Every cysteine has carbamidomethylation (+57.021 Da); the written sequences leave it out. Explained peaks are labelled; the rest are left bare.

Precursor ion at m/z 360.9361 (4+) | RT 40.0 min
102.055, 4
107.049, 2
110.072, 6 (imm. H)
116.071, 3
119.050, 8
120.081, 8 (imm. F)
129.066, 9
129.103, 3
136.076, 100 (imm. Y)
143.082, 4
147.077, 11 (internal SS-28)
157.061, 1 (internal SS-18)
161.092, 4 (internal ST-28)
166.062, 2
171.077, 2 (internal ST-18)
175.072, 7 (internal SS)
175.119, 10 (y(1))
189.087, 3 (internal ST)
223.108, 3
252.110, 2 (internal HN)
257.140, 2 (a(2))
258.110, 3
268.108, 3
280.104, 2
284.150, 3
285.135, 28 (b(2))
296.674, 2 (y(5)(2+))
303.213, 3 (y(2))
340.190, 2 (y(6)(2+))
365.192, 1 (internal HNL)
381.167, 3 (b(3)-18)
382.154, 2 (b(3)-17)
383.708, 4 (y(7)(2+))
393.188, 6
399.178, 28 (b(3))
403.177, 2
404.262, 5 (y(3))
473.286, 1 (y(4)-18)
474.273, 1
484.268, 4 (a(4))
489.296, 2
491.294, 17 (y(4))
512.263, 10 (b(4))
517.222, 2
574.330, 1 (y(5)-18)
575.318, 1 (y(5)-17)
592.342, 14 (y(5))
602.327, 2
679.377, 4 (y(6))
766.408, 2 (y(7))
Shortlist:
1) FHNLYSSTSTKR, 99%
Modifications: none
Chemical formula: C63H97N19O20
Precursor error: -0.3 ppm
Measured neutral mass: 1439.715 Da
Order not fixed by the main ion series: F1-H2

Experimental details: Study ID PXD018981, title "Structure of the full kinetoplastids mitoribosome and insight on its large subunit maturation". Species in the dataset: Leishmania tarentolae and Trypanosoma cruzi cruzi. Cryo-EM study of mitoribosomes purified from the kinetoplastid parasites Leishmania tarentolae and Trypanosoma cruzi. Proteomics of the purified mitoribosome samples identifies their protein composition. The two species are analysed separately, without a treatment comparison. Enzyme: trypsin. Spectra were recorded on Q Exactive using HCD fragmentation.